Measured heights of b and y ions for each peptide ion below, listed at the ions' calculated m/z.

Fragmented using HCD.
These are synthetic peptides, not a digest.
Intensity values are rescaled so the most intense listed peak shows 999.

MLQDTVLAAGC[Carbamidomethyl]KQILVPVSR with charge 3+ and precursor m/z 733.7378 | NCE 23
229.6397 33 y4^2+
245.1318 307 b2
262.1510 8 y2
279.1739 15 y5^2+
361.2194 5 y3
373.1904 127 b3
456.2873 15 y8^2+
458.2722 379 y4
488.2173 79 b4
520.3348 24 y9^2+
557.3406 170 y5
589.2650 67 b5
600.3501 23 y10^2+
628.8608 133 y11^2+
644.8231 6 b12^2+
664.3794 174 y12^2+
670.4246 344 y6
688.3334 64 b6
699.8979 262 y13^2+
708.8524 203 b13^2+
756.4399 459 y14^2+
765.3943 160 b14^2+
783.5087 96 y7
801.4175 44 b7
805.9742 237 y15^2+
821.9364 74 b15^2+
856.4980 230 y16^2+
871.4706 66 b16^2+
872.4546 61 b8
911.5673 51 y8
914.0115 652 y17^2+
943.4918 44 b9
969.5312 177 b18^2+
978.0408 999 y18^2+
1034.5828 136 y19^2+
1256.7144 8 y11
1288.6388 8 b12
1416.6974 21 b13
1529.7815 5 b14

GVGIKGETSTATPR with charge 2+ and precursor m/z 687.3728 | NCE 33
157.0972 128 b2
175.1190 72 y1
214.1186 292 b3
272.1717 93 y2
327.2027 121 b4
373.2194 32 y3
444.2565 27 y4
455.2976 21 b5
512.3191 33 b6
524.2751 489 y10^2+
545.3042 48 y5
580.8171 45 y11^2+
609.3279 229 y12^2+
632.3362 97 y6
641.3617 63 b7
658.8621 45 y13^2+
733.3839 205 y7
742.4094 19 b8
862.4265 86 y8
919.4479 999 y9
930.4891 105 b10
1047.5430 456 y10
1102.5739 38 b12
1217.6484 61 y12

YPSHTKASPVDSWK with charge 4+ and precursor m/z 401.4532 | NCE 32
147.1128 508 y1
210.6157 10 y3^2+
243.1108 43 b4^2+
261.1234 70 b2
268.1292 16 y4^2+
291.4802 10 b8^3+
323.8311 148 b9^3+
333.1921 356 y2
357.6821 20 b6^2+
366.1898 56 y6^2+
393.2007 15 b7^2+
409.7058 12 y7^2+
420.2242 461 y3
424.2069 15 b12^3+
436.7167 147 b8^2+
448.2299 14 y12^3+
486.2334 16 b13^3+
509.2718 10 y9^2+
534.7773 10 b10^2+
535.2511 999 y4
628.3251 21 y11^2+
634.3195 109 y5
671.8411 11 y12^2+
714.3569 21 b6
818.4043 21 y7
889.4414 26 y8
1017.5364 10 y9